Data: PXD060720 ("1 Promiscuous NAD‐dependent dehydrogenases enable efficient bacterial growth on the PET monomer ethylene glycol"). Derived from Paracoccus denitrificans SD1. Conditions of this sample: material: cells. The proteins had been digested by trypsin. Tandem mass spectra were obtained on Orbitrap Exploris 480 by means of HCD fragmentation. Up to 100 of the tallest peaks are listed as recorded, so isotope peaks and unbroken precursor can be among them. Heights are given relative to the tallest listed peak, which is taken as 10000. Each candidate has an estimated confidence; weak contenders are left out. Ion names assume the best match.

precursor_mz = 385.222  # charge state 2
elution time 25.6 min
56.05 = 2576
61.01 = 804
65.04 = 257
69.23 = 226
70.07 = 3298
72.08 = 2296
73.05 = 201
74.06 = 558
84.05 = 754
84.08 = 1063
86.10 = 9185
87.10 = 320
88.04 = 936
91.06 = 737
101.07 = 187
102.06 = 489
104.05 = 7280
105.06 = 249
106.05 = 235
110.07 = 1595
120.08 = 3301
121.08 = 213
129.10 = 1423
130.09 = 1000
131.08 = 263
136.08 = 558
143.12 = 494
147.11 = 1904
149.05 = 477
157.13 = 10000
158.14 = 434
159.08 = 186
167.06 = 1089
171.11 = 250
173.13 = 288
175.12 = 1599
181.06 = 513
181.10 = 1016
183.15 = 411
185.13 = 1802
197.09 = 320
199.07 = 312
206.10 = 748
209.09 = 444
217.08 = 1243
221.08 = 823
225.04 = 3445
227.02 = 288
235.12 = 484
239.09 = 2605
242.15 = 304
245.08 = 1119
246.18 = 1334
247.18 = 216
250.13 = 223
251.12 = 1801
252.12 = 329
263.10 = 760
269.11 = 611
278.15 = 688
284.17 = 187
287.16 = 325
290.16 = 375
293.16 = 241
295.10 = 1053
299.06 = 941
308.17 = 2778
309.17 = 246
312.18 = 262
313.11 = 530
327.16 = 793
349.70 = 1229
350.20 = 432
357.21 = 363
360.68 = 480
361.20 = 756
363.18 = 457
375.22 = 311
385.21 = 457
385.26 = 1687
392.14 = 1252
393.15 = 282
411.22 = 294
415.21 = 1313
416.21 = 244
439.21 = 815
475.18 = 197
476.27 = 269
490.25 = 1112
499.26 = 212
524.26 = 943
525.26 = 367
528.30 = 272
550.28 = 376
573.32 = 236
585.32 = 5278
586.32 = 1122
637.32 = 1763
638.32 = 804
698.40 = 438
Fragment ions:
a_2 157.13
Imm-L/I 86.10
Imm-M 104.05
y_5 585.32
int. GLH 308.17
y_1 147.11
b_2 185.13
Imm-H 110.07
y_1-H2O 129.10
y_3 415.21
y_6++ 349.70
y_5 isotope 586.32
Imm-K-NH3 84.08
y_1-NH3 130.09
int. GLHM 439.21
y_2 278.15
int. HM 269.11
int. LG-CO 143.12
y_6 698.40
a_2 isotope 158.14
y_6++ isotope 350.20
Imm-L/I isotope 87.10
b_3 242.15
y_4 528.30
int. LG 171.11
Imm-M isotope 105.06
int. GLH isotope 309.17
y_3 isotope 416.21
y_5++ 293.16
Best candidate: ALGLHMK (99%)
Elemental formula: C34H60N10O8S
Theoretical neutral mass: 768.4316 Da
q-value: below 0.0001
Source protein: D-3-phosphoglycerate dehydrogenase (Pden_0814, A1B082)
Protein positions: 161-167
Measured neutral mass: 768.429 Da
Residues whose order the peaks leave open: none